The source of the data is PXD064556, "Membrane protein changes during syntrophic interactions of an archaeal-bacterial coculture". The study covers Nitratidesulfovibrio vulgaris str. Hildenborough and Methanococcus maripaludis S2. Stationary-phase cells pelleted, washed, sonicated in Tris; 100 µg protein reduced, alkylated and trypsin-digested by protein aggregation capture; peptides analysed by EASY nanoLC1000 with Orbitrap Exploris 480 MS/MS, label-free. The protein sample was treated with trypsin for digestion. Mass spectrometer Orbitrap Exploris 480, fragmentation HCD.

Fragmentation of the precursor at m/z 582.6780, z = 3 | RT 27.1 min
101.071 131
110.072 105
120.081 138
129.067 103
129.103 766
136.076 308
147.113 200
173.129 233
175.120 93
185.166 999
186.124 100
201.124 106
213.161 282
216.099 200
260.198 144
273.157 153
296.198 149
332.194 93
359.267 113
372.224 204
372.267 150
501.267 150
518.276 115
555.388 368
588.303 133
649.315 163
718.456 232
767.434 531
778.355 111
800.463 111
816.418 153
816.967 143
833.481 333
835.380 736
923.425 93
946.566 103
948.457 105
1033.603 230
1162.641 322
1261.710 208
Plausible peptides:
1. LVSGKVESIDYPVVIK, 99%
Modified residues: none
Mass error: +8.4 ppm
Explained intensity: 70%
Bonds covered: 12 of 15
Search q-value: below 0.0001
Species: Methanococcus maripaludis
Order taken from the database: S3-K5, P12-V13
Ion assignments:
y1-H2O 129.103
imm(Y) 136.076
y1 147.113
SI-CO internal 173.129
a2 185.166
GK internal 186.124
SI internal 201.124
b2 213.161
y2 260.198
SGK internal 273.157
PVV internal 296.198
y3 359.267
VSGK internal 372.224
y5 555.388
y6 718.456
y14++ 767.434
b8 800.463
y15++ 816.967
y7 833.481
y8 946.566
y9 1033.603
y10 1162.641
y11 1261.710
Probable co-eluting peptide: GASLGEMWNAK, 2+, precursor 582.28. Ions: b2 129.067, b3 216.099, y3 332.194, y4 518.276, y5 649.315, y6 778.355, y7 835.380